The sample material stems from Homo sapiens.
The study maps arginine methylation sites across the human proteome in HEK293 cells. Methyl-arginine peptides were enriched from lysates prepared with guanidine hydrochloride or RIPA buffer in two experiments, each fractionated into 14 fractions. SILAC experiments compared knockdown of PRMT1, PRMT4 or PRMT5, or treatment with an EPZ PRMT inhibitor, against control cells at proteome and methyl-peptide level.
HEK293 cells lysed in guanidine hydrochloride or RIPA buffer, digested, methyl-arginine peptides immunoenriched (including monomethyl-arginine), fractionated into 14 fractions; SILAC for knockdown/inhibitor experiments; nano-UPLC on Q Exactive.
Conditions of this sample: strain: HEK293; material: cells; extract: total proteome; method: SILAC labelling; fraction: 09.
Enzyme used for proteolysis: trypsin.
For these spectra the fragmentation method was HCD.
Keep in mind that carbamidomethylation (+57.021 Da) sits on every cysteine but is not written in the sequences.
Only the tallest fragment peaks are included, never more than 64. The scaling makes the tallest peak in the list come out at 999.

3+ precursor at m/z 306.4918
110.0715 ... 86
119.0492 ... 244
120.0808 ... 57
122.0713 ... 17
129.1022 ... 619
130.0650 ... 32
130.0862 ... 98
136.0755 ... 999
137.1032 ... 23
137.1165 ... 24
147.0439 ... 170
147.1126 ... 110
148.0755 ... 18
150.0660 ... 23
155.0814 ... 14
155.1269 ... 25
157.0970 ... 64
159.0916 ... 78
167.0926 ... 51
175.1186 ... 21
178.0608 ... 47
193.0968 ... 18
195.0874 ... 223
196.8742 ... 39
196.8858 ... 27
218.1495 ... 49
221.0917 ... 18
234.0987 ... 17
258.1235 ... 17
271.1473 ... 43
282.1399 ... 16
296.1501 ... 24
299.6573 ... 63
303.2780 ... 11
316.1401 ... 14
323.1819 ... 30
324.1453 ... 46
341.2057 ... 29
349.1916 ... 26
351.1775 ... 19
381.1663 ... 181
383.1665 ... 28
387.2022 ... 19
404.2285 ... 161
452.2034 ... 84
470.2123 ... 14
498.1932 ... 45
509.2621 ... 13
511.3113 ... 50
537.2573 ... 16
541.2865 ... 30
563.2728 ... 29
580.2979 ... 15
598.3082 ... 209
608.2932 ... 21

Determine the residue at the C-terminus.
K, that is, lysine.

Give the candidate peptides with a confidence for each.
YGVGHWAK
P(correct): 99%

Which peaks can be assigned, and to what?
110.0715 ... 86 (imm. H)
119.0492 ... 244 (?)
120.0808 ... 57 (?)
122.0713 ... 17 (?)
129.1022 ... 619 (y1-H2O)
130.0650 ... 32 (?)
130.0862 ... 98 (y1-NH3)
136.0755 ... 999 (imm. Y)
137.1032 ... 23 (?)
137.1165 ... 24 (?)
147.0439 ... 170 (?)
147.1126 ... 110 (y1)
148.0755 ... 18 (?)
150.0660 ... 23 (?)
155.0814 ... 14 (?)
155.1269 ... 25 (?)
157.0970 ... 64 (internal GV)
159.0916 ... 78 (imm. W)
167.0926 ... 51 (internal GH-CO)
175.1186 ... 21 (?)
178.0608 ... 47 (?)
193.0968 ... 18 (a2)
195.0874 ... 223 (internal GH)
196.8742 ... 39 (?)
196.8858 ... 27 (?)
218.1495 ... 49 (y2)
221.0917 ... 18 (b2)
234.0987 ... 17 (?)
258.1235 ... 17 (internal WA)
271.1473 ... 43 (y4++)
282.1399 ... 16 (?)
296.1501 ... 24 (internal HW-CO)
299.6573 ... 63 (y5++)
303.2780 ... 11 (?)
316.1401 ... 14 (?)
323.1819 ... 30 (?)
324.1453 ... 46 (internal HW)
341.2057 ... 29 (?)
349.1916 ... 26 (y6++)
351.1775 ... 19 (internal GVGH)
381.1663 ... 181 (internal GHW)
383.1665 ... 28 (?)
387.2022 ... 19 (y3-NH3)
404.2285 ... 161 (y3)
452.2034 ... 84 (internal GHWA)
470.2123 ... 14 (?)
498.1932 ... 45 (?)
509.2621 ... 13 (?)
511.3113 ... 50 (?)
537.2573 ... 16 (?)
541.2865 ... 30 (y4)
563.2728 ... 29 (?)
580.2979 ... 15 (?)
598.3082 ... 209 (y5)
608.2932 ... 21 (?)

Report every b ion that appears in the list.
b2.